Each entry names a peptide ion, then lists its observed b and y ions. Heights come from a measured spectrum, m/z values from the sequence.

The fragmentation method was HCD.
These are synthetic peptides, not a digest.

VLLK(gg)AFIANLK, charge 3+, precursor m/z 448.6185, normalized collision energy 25
> 147.113 [4] = y1
> 213.160 [37] = b2
> 260.197 [5] = y2
> 279.684 [8] = y5²⁺
> 284.694 [4] = b4²⁺
> 320.213 [1] = b5²⁺
> 326.244 [5] = b3
> 353.218 [7] = y6²⁺
> 374.240 [9] = y3
> 393.747 [3] = b6²⁺
> 445.277 [73] = y4
> 509.806 [28] = y8²⁺
> 558.361 [69] = y5
> 566.348 [100] = y9²⁺
> 568.382 [4] = b4
> 622.890 [24] = y10²⁺
> 639.419 [10] = b5
> 705.429 [30] = y6
> 776.466 [36] = y7
> 786.487 [15] = b6
> 1018.604 [4] = y8

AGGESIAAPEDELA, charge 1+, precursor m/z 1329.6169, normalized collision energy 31
> 203.139 [5] = y2
> 315.130 [14] = b4
> 402.162 [9] = b5
> 586.283 [17] = b7
> 657.320 [11] = b8
> 673.304 [100] = y6
> 744.341 [23] = y7

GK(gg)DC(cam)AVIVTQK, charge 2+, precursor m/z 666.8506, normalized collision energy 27
> 147.113 [9] = y1
> 275.171 [9] = y2
> 300.167 [26] = b2
> 376.219 [52] = y3
> 415.194 [17] = b3
> 475.287 [36] = y4
> 575.224 [5] = b4
> 588.372 [36] = y5
> 638.340 [25] = y10²⁺
> 646.261 [10] = b5
> 687.440 [20] = y6
> 745.330 [25] = b6
> 758.477 [17] = y7
> 858.414 [22] = b7
> 918.508 [30] = y8
> 957.482 [28] = b8
> 1033.535 [100] = y9
> 1058.530 [7] = b9
> 1186.589 [4] = b10

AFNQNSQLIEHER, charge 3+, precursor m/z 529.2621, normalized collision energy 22
> 219.113 [17] = b2
> 333.156 [1] = b3
> 441.220 [2] = y3
> 506.265 [8] = y8²⁺
> 563.286 [14] = y9²⁺
> 570.263 [4] = y4
> 627.315 [15] = y10²⁺
> 683.347 [3] = y5
> 684.337 [100] = y11²⁺
> 757.871 [5] = y12²⁺
> 796.431 [1] = y6

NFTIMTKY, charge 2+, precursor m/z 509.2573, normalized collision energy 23
> 182.081 [17] = y1
> 262.119 [45] = b2
> 310.176 [8] = y2
> 328.178 [1] = y5²⁺
> 363.166 [11] = b3
> 411.224 [10] = y3
> 418.720 [3] = b7²⁺
> 452.236 [6] = y7²⁺
> 476.250 [3] = b4
> 542.264 [28] = y4
> 607.291 [3] = b5
> 655.348 [30] = y5
> 708.339 [4] = b6
> 756.396 [100] = y6
> 836.433 [6] = b7
> 903.464 [4] = y7

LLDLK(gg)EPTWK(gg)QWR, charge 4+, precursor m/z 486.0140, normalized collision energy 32
> 175.119 [37] = y1
> 227.175 [73] = b2
> 245.132 [10] = y3²⁺
> 340.179 [4] = y6³⁺
> 342.202 [46] = b3
> 361.198 [54] = y2
> 366.201 [12] = y4²⁺
> 455.286 [4] = b4
> 459.241 [26] = y5²⁺
> 509.764 [8] = y6²⁺
> 558.291 [100] = y7²⁺
> 572.294 [6] = y11³⁺
> 731.395 [65] = y4
> 743.881 [21] = y9²⁺
> 857.937 [10] = y11²⁺
> 917.474 [55] = y5
> 1018.522 [22] = y6
> 1115.574 [42] = y7
> 1244.617 [9] = y8

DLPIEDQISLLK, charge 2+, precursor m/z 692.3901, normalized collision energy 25
> 229.118 [2] = b2
> 326.171 [2] = b3
> 460.313 [1] = y4
> 578.335 [100] = y10²⁺
> 816.483 [2] = y7
> 945.525 [7] = y8
> 1058.609 [2] = y9
> 1155.662 [7] = y10

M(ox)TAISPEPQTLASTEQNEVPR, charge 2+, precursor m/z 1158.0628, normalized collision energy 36
> 175.119 [4] = y1
> 249.090 [100] = b2
> 272.172 [28] = y2
> 320.127 [49] = b3
> 371.240 [14] = y3
> 433.212 [11] = b4
> 614.326 [3] = y5
> 742.384 [14] = y6
> 785.397 [4] = y14²⁺
> 871.427 [10] = y7
> 972.474 [8] = y8
> 1059.506 [33] = y9
> 1130.544 [36] = y10
> 1243.628 [17] = y11
> 1344.675 [22] = y12
> 1472.734 [4] = y13
> 1569.787 [61] = y14
> 1795.882 [39] = y16
> 1882.914 [17] = y17

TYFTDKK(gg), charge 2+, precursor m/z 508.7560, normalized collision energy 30
> 261.156 [6] = y1
> 265.118 [35] = b2
> 376.701 [3] = y5²⁺
> 389.251 [12] = y2
> 412.187 [3] = b3
> 458.232 [2] = y6²⁺
> 504.278 [14] = y3
> 605.325 [36] = y4
> 752.394 [100] = y5
> 915.457 [3] = y6

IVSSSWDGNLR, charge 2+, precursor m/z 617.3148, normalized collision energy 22
> 175.119 [2] = y1
> 213.160 [62] = b2
> 288.203 [2] = y2
> 300.192 [11] = b3
> 387.224 [2] = b4
> 424.206 [2] = y7²⁺
> 459.267 [7] = y4
> 474.256 [4] = b5
> 511.239 [16] = y9²⁺
> 560.773 [7] = y10²⁺
> 574.294 [12] = y5
> 660.335 [2] = b6
> 760.374 [18] = y6
> 775.362 [2] = b7
> 847.406 [13] = y7
> 934.438 [14] = y8
> 1021.470 [100] = y9
> 1120.538 [5] = y10